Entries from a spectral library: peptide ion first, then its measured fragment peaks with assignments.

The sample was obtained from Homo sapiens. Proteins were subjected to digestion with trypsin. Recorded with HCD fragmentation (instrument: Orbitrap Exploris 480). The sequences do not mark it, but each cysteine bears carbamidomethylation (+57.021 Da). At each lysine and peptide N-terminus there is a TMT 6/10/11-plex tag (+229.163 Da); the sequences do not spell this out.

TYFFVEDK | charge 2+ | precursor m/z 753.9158
110.071;54
115.086;5
120.081;43 [immonium F]
133.043;10
136.076;16 [immonium Y]
159.092;5
169.133;4
173.151;7
175.119;4
176.159;6
199.108;5
224.203;4
227.104;5
227.840;6
230.170;100 [whole tag]
230.198;7
248.180;24
253.093;5
256.132;4
273.214;6
331.216;10 [b1]
365.239;5
376.275;42 [y1]
457.334;10
473.329;8
485.331;14
486.526;4
489.361;6
491.305;7 [y2]
492.292;5
494.285;14 [b2]
505.318;5
574.273;6
576.343;5
596.307;6
599.407;6
613.355;6 [a3]
620.338;7 [y3]
640.347;8
641.343;9 [b3]
682.439;17
710.440;10
719.422;6 [y4]
788.419;11 [b4]
834.429;6
866.477;8 [y5]
887.482;7 [b5]
905.479;6
909.474;5
1013.550;5 [y6]
1020.559;5
1102.576;6
1131.556;10 [b7]
1350.697;7
1351.698;11
1352.705;14
Reliability: near certain, 99%

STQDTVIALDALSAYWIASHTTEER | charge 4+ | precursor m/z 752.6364
110.071;6 [immonium H]
120.081;6
136.075;23 [immonium Y]
157.133;16 [internal IA-CO]
159.091;14 [immonium W]
175.119;9 [y1]
185.128;20 [internal IA]
187.071;5 [internal DA]
201.124;7 [internal TV]
229.118;10 [internal LD]
230.170;9 [whole tag]
254.149;7
272.167;5
300.155;32 [internal ALD]
304.161;13 [y2]
322.139;7 [internal SAY]
350.148;7 [internal YW]
369.177;9
371.192;14 [internal ALDA]
372.690;20
376.277;10
377.204;5
381.694;15
408.226;7
413.238;6 [internal IALD]
418.250;6 [b2]
421.188;5 [internal AYW]
422.224;24
431.231;13
440.212;10
487.767;8
505.318;7
508.214;6
523.286;8
534.253;8 [y4]
546.307;17 [b3]
615.296;7 [y10(2+)]
621.291;8
635.300;12 [y5]
642.378;12
661.335;49 [b4]
685.377;5
718.358;11
734.388;8 [a5]
744.371;46 [b5-H2O]
755.462;5
762.382;82 [b5]
772.358;13 [y6]
817.423;6
833.454;18 [a6]
834.438;5
843.438;9 [b6-H2O]
859.389;32 [y7]
861.450;100 [b6]
913.406;5 [y8-NH3]
930.426;69 [y8]
974.537;13 [b7]
1014.556;5
1043.509;44 [y9]
1045.558;15
1229.589;46 [y10]
1392.656;26 [y11]
1463.693;11 [y12]
1550.723;20 [y13]
Reliability: near certain, 99%

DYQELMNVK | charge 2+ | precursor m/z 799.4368
110.071;44
120.081;22
136.075;12 [immonium Y]
173.149;9
175.118;5
176.160;7
186.152;6
188.159;10
230.170;100 [whole tag]
248.181;15
273.212;11
292.130;5
317.202;5 [a1]
343.255;4
345.149;5
345.197;44 [b1]
376.275;64 [y1]
386.271;5
473.327;26
475.345;18 [y2]
480.265;10 [a2]
483.823;5
489.360;7
508.259;18 [b2]
511.313;4
519.812;20
569.342;6
589.388;21 [y3]
608.321;7 [a3]
634.862;8
636.316;24 [b3]
700.879;6
710.864;5
720.424;14 [y4]
737.366;12 [a4]
765.361;40 [b4]
790.923;9 [p-NH3(2+)]
791.423;12 [p-NH3(2+) M+1]
801.403;7
833.512;8 [y5]
834.508;9
850.456;6 [a5]
878.442;24 [b5]
963.554;8
1009.481;12 [b6]
1010.494;21
1011.476;8
1123.532;8 [b7]
1124.543;23
1125.522;14
1126.507;5
1206.612;7
1222.602;6 [b8]
1223.596;11
1253.680;9 [y8]
1254.674;11 [y8 M+1]
1369.709;7
1423.711;6
1424.724;6
1440.751;14
1441.722;19
1442.754;20
1443.747;24
1444.739;24
Reliability: near certain, 99%